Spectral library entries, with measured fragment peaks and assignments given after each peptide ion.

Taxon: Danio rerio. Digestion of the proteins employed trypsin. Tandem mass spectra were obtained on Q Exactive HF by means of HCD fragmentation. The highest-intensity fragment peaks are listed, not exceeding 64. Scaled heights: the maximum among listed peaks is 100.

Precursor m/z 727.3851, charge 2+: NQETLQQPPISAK
115.051[3] 129.102[4][y1-H2O]
130.086[2][y1-NH3] 131.118[6]
132.077[20] 147.113[6][y1]
209.056[5] 213.305[9]
218.150[4][y2] 225.123[2]
226.083[18][b2-NH3] 242.151[8][internal LQ]
243.109[33][b2] 257.125[4][internal QQ]
271.142[3] 299.173[2]
305.183[19][y3] 308.198[3][internal PPI]
337.115[2] 338.100[2]
355.124[6][b3-NH3] 372.151[15][b3]
395.231[2][internal PPIS] 421.131[2]
428.179[2] 438.162[7]
455.188[9][b4-H2O] 456.172[5][b4-NH3]
473.200[8][b4] 481.206[3]
484.281[4] 488.260[3]
495.255[3] 512.284[2]
515.321[8][y5] 551.242[3]
568.273[8][b5-H2O] 586.285[3][b5]
594.365[6][y6-H2O] 612.373[100][y6]
618.266[5] 661.850[2][y12-NH3²⁺]
674.357[3] 679.304[2]
696.340[2] 697.316[2][b6-NH3]
714.336[3] 722.421[6][y7-H2O]
723.406[16][y7-NH3] 740.434[8][y7]
807.362[3] 810.391[2]
825.374[3][b7-NH3] 828.406[27]
842.512[5] 850.468[2]
851.465[13][y8-NH3] 868.491[14][y8]
941.490[7] 981.575[14][y9]
1065.588[3][y10-NH3] 1082.624[21][y10]
1193.641[4] 1211.655[24][y11]
Probability correct: 99%

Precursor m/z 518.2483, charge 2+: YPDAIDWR
110.072[4] 120.081[10]
129.103[9] 130.065[2]
130.087[4] 136.076[32][imm. Y]
147.044[3] 147.113[10]
157.134[100] 159.077[4]
159.092[6][imm. W] 173.129[3]
175.119[8][y1] 185.093[4]
185.129[26] 199.181[16]
210.026[2] 213.087[10]
213.952[8] 215.140[3]
219.112[3] 227.175[3]
233.129[6][a2] 246.182[7]
261.124[3][b2] 270.109[3]
284.124[8][internal PDA] 286.178[3]
332.197[3] 359.266[7]
361.199[46][y2] 376.152[3][b3]
376.999[4] 391.163[3]
430.304[3] 436.718[21][y7²⁺]
474.198[3] 476.225[7][y3]
478.208[2] 492.210[9]
504.247[5] 508.792[3]
512.234[7][internal PDAID] 545.270[3]
546.270[3] 577.371[6]
587.283[8] 589.315[3][y4]
605.296[10] 659.345[3]
660.348[18][y5] 692.397[6]
704.362[6] 749.422[15]
774.434[3] 775.374[30][y6]
808.384[3] 810.415[11]
850.468[49] 860.453[4]
872.428[12][y7] 921.503[3]
923.499[3] 937.474[3]
Probability correct: 99%